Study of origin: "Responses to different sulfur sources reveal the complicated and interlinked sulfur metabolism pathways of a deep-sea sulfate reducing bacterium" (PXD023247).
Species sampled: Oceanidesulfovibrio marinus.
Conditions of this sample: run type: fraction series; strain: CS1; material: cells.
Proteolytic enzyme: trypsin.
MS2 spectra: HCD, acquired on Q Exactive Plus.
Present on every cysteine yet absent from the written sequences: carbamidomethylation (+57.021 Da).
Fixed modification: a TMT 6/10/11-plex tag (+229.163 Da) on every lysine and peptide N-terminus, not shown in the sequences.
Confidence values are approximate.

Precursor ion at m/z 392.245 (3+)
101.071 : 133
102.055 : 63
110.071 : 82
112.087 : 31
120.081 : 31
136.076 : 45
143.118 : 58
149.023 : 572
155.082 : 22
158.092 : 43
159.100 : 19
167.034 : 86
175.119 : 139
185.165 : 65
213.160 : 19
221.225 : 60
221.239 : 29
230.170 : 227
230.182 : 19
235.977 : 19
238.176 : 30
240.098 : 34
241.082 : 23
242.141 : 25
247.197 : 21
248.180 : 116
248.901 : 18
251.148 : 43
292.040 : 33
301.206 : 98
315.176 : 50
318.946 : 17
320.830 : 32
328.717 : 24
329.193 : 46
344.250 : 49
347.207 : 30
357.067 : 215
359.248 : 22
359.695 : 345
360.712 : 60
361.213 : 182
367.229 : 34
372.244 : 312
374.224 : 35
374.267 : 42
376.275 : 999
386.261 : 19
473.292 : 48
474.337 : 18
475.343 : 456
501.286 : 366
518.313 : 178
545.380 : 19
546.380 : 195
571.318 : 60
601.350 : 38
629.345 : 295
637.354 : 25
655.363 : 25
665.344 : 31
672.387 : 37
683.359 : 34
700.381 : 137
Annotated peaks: 376.275 = y1; 475.343 = y2; 238.176 = y2^2+; 546.380 = y3; 301.206 = b1; 372.244 = b2; 501.286 = b3; 629.345 = b4; 700.381 = b5; 359.248 = y1-NH3; 683.359 = b5-NH3; 344.250 = a2; 473.292 = a3; 601.350 = a4; 672.387 = a5; 101.071 = immonium Q; 102.055 = immonium E; 230.170 = cleaved tag
Peptide: AAEQAVK
Assignment confidence: very strong, 99%
Modifications: only the fixed ones
Monoisotopic mass: 1173.7123 Da
Intensity explained: 53%
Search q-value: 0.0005